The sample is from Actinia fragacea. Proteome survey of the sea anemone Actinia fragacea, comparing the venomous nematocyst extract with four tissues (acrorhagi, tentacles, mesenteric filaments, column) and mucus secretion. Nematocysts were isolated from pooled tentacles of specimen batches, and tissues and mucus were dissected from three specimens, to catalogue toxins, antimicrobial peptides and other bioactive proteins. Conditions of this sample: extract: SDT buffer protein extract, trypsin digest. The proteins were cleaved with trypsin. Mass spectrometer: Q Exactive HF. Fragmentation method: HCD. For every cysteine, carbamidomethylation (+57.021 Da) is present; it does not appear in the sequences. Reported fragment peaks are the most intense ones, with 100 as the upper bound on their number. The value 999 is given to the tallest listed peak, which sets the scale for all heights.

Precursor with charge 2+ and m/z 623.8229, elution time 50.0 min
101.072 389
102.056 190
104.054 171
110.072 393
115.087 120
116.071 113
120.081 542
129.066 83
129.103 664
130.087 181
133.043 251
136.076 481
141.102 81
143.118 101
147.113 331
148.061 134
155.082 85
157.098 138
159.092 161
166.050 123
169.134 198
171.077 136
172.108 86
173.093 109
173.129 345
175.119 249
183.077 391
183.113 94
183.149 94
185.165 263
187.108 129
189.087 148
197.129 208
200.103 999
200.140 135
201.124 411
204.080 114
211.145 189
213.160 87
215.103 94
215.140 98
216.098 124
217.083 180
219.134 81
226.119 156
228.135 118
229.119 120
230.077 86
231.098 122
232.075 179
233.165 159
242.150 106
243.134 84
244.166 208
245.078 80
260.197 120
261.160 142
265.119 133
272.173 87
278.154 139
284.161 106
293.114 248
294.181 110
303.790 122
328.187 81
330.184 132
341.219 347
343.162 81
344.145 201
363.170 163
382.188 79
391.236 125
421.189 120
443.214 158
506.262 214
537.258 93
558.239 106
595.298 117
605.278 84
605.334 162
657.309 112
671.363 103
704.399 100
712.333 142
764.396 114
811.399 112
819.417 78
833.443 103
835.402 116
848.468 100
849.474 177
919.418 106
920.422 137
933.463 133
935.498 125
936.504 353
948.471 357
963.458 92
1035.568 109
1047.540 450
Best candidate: AQVDEVVDIMK - near certain
Formula: C53H91N13O19S
Theoretical neutral mass: 1245.6275 Da
Mass error: +3.0 ppm
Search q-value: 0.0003
From protein: Vesicle-associated membrane protein 3-like (LOC116304659, A0A6P8ITE9)
Measured neutral mass: 1245.631 Da
Residues the ladder does not order: A1-Q2
Labelled peaks: 147.113 = y1 | 278.154 = y2 | 391.236 = y3 | 506.262 = y4 | 605.334 = y5 | 704.399 = y6 | 833.443 = y7 | 948.471 = y8 | 1047.540 = y9 | 200.103 = b2 | 129.103 = y1-H2O | 130.087 = y1-NH3 | 183.077 = b2-NH3 | 172.108 = a2 | 328.187 = int(EVV) | 343.162 = int(QVD) | 344.145 = int(VDE) | 443.214 = int(VDEV) | 101.072 = imm. Q | 102.056 = imm. E | 104.054 = imm. M